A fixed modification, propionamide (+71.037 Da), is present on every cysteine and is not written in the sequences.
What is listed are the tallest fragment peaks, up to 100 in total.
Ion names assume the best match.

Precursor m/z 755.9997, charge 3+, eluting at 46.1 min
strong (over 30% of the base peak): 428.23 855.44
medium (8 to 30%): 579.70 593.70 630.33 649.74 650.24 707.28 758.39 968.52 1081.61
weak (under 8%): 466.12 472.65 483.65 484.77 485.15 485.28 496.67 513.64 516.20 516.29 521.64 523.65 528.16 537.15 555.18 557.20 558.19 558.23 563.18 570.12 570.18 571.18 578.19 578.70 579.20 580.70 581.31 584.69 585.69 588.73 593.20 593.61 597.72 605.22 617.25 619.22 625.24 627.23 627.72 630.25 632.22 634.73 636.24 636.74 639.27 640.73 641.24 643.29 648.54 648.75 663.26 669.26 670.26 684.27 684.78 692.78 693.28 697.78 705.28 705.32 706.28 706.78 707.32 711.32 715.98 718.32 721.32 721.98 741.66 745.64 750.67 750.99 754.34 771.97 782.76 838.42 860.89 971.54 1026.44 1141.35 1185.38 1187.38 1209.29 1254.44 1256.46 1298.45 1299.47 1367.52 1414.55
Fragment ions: -
Matches: none found

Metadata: Species of origin: Homo sapiens. Sample details: material: cerebral cortex; clinical group: chronic traumatic encephalopathy; extract: sarkosyl-insoluble fraction. The proteins underwent trypsin digestion. Source instrument: timsTOF Pro.